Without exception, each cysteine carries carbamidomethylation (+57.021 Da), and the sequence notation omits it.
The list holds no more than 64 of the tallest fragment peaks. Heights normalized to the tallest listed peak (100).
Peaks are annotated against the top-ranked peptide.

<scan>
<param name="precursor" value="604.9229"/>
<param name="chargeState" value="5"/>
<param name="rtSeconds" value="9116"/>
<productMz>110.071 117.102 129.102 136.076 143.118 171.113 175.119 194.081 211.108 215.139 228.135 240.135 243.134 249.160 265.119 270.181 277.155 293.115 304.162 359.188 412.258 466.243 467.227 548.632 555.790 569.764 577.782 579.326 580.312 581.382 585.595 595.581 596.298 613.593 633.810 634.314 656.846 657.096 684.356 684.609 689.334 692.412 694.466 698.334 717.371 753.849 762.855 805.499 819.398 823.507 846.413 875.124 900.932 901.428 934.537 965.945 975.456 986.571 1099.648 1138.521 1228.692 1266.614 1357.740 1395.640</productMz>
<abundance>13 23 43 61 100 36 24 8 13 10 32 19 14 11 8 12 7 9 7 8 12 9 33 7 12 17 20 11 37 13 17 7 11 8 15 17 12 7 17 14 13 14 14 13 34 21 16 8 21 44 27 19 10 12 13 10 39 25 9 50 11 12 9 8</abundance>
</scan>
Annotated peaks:
m/z 110.071: immonium H
m/z 136.076: immonium Y
m/z 143.118: a2
m/z 171.113: b2
m/z 175.119: y1
m/z 215.139: int LE-CO
m/z 228.135: int VQ
m/z 243.134: int LE
m/z 249.160: int YL-CO
m/z 265.119: int EY-CO
m/z 270.181: b3
m/z 277.155: int YL
m/z 293.115: int EY
m/z 304.162: y2
m/z 359.188: y5++
m/z 467.227: y3
m/z 569.764: y8++
m/z 580.312: y4
m/z 581.382: int PTRLL
m/z 633.810: y9++
m/z 634.314: y9++ iso1
m/z 689.334: y10-H2O++
m/z 692.412: b12++
m/z 694.466: int PTRLLL
m/z 698.334: y10++
m/z 717.371: y5
m/z 753.849: y11-H2O++
m/z 762.855: y11++
m/z 819.398: y12++
m/z 846.413: y6
m/z 875.124: y20+++
m/z 900.932: y13++
m/z 901.428: y13++ iso1
m/z 975.456: y7
m/z 1138.521: y8
m/z 1266.614: y9
Candidates, best first:
1) GLVQPTRLLLEYLEEKYEEHLYER (prob. 0.99)
Modifications: none
Formula: C138H214N34O42
Calculated mass: 3019.5655 Da
Precursor mass error: +4.2 ppm
Source protein: Glutathione S-transferase class-mu 26 kDa isozyme (P08515)
Protein's organism: Schistosoma japonicum

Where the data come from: Sample origin: Homo sapiens. Protease used: trypsin. Tandem mass spectra were obtained on Orbitrap Fusion Lumos by means of HCD fragmentation.